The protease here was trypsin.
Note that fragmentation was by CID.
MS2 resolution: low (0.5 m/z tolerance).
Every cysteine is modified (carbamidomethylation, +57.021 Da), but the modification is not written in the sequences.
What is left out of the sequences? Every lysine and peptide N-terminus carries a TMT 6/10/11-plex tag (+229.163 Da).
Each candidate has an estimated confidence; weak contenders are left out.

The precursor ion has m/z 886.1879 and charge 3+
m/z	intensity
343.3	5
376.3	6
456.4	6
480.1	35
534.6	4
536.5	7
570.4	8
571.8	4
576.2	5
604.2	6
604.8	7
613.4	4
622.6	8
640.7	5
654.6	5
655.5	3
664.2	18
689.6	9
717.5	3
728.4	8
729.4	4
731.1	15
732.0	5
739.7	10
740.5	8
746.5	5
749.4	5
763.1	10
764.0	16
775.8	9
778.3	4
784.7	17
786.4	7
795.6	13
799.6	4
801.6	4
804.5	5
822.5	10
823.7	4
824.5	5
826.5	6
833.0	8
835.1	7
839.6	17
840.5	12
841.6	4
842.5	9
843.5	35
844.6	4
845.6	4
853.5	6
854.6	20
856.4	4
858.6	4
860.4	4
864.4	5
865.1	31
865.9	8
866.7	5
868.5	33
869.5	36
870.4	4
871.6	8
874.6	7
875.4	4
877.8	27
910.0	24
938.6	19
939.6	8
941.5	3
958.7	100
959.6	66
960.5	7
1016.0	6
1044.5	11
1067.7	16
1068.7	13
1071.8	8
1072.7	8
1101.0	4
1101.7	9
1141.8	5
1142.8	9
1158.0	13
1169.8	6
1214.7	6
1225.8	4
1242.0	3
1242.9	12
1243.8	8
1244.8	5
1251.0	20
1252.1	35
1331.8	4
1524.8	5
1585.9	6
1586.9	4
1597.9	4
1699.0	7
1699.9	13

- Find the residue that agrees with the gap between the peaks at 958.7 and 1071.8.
  The distance between the peaks is 113.1, which fits the residue mass of leucine or isoleucine (L/I), 113.1.

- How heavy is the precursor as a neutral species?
  First m/z − 1.00728, then × 3: 2655.542 Da.

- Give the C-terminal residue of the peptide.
  Lysine, i.e. K.

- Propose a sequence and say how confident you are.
  LLNGPDVETGTSTAIPQKK (confidence 99%)

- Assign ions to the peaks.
  376.3 y1, 958.7 y4, 480.1 y4(2+), 1071.8 y5, 1142.8 y6, 622.6 y7(2+), 795.6 y11(2+), 1044.5 y16(2+), 1158.0 y18(2+), 343.3 b1, 456.4 b2, 570.4 b3, 839.6 b6, 938.6 b7, 1067.7 b8, 664.2 b11(2+), 1585.9 b14, 1699.0 b15, 843.5 y3-H2O, 822.5 b6-NH3, 784.7 b14-H2O(2+), 823.7 b6-NH3 iso1, 939.6 b7 iso1, 959.6 y4 iso1, 1068.7 b8 iso1, 1586.9 b14 iso1

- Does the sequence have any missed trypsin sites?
  Yes, 1; the enzyme did not cut after K18.